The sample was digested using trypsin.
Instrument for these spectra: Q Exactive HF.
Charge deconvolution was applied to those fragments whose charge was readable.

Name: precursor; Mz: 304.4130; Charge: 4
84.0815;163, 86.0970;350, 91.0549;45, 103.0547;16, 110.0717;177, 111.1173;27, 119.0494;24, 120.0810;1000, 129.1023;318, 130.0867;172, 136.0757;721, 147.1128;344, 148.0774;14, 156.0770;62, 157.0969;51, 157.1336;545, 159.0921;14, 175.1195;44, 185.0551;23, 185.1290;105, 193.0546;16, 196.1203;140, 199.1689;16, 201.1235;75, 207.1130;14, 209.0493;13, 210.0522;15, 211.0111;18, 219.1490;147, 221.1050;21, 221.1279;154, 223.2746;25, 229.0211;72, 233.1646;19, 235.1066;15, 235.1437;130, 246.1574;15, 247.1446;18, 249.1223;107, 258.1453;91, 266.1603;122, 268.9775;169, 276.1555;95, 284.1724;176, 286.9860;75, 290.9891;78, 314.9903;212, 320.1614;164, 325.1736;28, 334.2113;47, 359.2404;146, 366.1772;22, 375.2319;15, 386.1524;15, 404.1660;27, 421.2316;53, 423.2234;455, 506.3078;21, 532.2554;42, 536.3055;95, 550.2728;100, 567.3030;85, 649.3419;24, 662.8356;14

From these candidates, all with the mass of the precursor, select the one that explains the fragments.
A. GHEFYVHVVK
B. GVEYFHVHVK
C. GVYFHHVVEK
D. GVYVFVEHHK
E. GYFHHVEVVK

Option D, GVYVFVEHHK. b and y ions matched in the spectrum: 1 for A, 2 for B, 4 for C, 8 for D and 1 for E.

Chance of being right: 99%
Peak annotations:
ion	m/z
immonium F	120.0810
immonium Y	136.0757
y(1)	147.1128
a(2)	129.1023
immonium H	110.0717
y(2)	284.1724
y(1)-NH3	130.0867
b(3)	320.1614
immonium K-NH3	84.0815
internal VF-CO	219.1490
y(2)-H2O	266.1603
y(4)	550.2728
y(3)	421.2316
b(2)	157.0969
y(4)-H2O	532.2554
y(5)++	325.1736
internal EHH	404.1660
y(5)	649.3419
internal VEH	366.1772
internal VF	247.1446